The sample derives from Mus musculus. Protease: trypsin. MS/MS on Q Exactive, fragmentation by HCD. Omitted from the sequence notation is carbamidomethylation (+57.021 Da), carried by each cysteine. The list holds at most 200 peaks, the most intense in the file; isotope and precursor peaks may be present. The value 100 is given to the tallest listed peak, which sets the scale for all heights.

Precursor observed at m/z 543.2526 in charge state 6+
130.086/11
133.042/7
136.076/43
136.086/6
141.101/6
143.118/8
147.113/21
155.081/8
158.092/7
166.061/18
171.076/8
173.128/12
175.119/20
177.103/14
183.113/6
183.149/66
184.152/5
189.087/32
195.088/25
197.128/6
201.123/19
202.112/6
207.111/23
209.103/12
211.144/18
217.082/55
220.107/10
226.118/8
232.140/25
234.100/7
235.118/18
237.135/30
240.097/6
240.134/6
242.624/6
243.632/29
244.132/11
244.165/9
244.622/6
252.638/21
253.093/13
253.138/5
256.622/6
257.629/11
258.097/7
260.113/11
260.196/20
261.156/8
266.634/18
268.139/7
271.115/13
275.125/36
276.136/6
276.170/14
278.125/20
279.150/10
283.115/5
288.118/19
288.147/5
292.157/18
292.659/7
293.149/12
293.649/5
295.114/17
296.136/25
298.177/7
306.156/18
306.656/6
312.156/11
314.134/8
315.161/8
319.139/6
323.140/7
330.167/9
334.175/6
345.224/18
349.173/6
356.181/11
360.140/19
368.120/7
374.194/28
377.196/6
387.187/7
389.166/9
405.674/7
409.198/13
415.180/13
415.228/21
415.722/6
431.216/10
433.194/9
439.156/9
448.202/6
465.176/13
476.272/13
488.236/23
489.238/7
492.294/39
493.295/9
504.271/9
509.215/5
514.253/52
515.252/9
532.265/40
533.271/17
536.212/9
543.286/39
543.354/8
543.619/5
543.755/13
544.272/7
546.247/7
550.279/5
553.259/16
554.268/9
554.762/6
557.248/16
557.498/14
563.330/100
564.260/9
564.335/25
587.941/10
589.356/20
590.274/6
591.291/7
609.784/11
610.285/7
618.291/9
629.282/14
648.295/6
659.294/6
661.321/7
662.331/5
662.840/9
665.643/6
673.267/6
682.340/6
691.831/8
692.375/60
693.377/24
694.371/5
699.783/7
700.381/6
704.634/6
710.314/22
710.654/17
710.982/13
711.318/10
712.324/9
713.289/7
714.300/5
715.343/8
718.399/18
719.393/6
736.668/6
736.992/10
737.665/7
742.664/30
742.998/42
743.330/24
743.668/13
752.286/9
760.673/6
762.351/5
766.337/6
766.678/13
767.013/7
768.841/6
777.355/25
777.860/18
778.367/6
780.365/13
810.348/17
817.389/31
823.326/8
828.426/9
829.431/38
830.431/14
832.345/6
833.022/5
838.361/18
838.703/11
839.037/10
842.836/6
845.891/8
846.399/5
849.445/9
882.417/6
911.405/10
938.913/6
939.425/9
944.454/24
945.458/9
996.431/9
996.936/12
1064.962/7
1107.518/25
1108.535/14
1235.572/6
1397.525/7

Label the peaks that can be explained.
mz,ion
136.076,Y immonium
158.092,y1-17
173.128,int LS-28
175.119,y1
183.113,int LS-18
183.149,int PL-28
184.152,int PL-28 isotope
189.087,int SE-28
195.088,int HG
201.123,int LS
209.103,int AH
211.144,int PL
217.082,int SE
232.140,y2
235.118,int PH
237.135,b2
253.093,int HD
257.629,b5-18(2+)
266.634,b5(2+)
275.125,int HH
276.136,int FQ
278.125,int HGT-18
288.118,int SEA
296.136,int HGT
298.177,int PLS
306.156,b6-18(2+)
306.656,b6-18(2+) isotope
312.156,int LSE-18
315.161,b6(2+)
319.139,int GNF
330.167,int LSE
345.224,y3
356.181,b3-18
368.120,int HDD
374.194,b3
431.216,b4
433.194,int HHGT
439.156,int HDDA
465.176,int PHDD
492.294,y4
493.295,y4 isotope
504.271,a5
514.253,b5-18
515.252,b5-18 isotope
532.265,b5
533.271,b5 isotope
536.212,int PHDDA
563.330,y5
564.260,y14(3+)
564.335,y5 isotope
587.941,y15(3+)
609.784,y10-17(2+)
610.285,y10-17(2+) isotope
618.291,y10(2+)
673.267,int PHDDAH
691.831,y11(2+)
692.375,y6
693.377,y6 isotope
710.314,y18(3+)
710.654,y18(3+) isotope
742.664,y19(3+)
742.998,y19(3+) isotope
743.330,y19(3+) 2nd isotope
743.668,y19(3+) 3rd isotope
766.337,y20(3+)
766.678,y20(3+) isotope
767.013,y20(3+) 2nd isotope
768.841,y13-17(2+)
777.355,y13(2+)
777.860,y13(2+) isotope
778.367,y13(2+) 2nd isotope
829.431,b8
830.431,b8 isotope
838.361,y22(3+)
838.703,y22(3+) isotope
839.037,y22(3+) 2nd isotope
845.891,y14(2+)
846.399,y14(2+) isotope
938.913,y16(2+)
944.454,y8
945.458,y8 isotope
996.431,y17(2+)
996.936,y17(2+) isotope
1064.962,y18(2+)
1107.518,y9
1108.535,b11-18
1235.572,y10

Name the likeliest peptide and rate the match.
VHHGTPLSEAPHDDAHGNFQYDHEAFLGR [99%]